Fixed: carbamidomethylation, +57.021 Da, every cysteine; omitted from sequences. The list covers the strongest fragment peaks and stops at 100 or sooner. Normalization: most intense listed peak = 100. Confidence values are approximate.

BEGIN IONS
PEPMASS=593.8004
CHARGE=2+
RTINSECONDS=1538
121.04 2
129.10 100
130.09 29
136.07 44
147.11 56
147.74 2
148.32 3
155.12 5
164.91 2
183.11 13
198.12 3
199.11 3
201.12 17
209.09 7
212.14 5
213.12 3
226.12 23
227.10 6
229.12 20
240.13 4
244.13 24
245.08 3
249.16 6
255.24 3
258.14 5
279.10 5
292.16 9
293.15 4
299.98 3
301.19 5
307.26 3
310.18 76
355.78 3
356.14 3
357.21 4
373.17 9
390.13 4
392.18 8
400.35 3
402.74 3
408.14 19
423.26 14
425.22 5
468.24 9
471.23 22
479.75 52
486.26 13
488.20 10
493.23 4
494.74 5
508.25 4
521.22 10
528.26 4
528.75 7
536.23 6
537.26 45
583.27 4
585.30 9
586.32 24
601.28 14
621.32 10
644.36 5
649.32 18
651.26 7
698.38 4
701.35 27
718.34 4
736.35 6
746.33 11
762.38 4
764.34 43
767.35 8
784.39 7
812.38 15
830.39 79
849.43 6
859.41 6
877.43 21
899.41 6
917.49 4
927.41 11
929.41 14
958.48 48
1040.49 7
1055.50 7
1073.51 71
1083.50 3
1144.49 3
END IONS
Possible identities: {"IDKEDYIYK": 0.99}
Mods: none | Elemental formula: C55H83N11O18 | Mass error: -4.6 ppm | Cleavages seen: 8 of 8 | Source protein: Protein translocase subunit SecA (secA, A5F9W6) | Location: 601-609 | Species: Flavobacterium johnsoniae | Residues whose order the peaks leave open: none
Peak labels: 129.10: y1-H2O+; 130.09: y1-NH3+; 136.07: imm(Y); 147.11: y1+; 201.12: a2+; 229.12: b2+; 240.13: internal KE-H2O; 244.13: internal DK; 245.08: internal ED; 258.14: internal KE; 279.10: internal DY; 292.16: y2-H2O+; 293.15: y2-NH3+; 310.18: y2+; 357.21: b3+; 373.17: internal DKE; 390.13: internal EDY-H2O; 392.18: internal DYI; 408.14: internal EDY; 423.26: y3+; 468.24: b4-H2O+; 471.23: y7-NH3++; 479.75: y7++; 486.26: b4+; 488.20: internal DKED; 521.22: internal EDYI; 528.26: y8-H2O++; 536.23: internal KEDY; 537.26: y8++; 583.27: b5-H2O+; 586.32: y4+; 601.28: b5+; 701.35: y5+; 736.35: a6+; 746.33: b6-H2O+; 764.34: b6+; 812.38: y6-H2O+; 830.39: y6+; 849.43: a7+; 859.41: b7-H2O+; 877.43: b7+; 958.48: y7+; 1040.49: b8+; 1055.50: y8-H2O+; 1073.51: y8+

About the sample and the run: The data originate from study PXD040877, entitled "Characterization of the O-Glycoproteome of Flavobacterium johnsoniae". The sample was taken from Flavobacterium johnsoniae UW101. Conditions of this sample: strain: UW101; extract: SDS-PAGE gel bands, trypsin digest. The peptides come from proteins digested with trypsin. Tandem mass spectra were obtained on Orbitrap Fusion Lumos.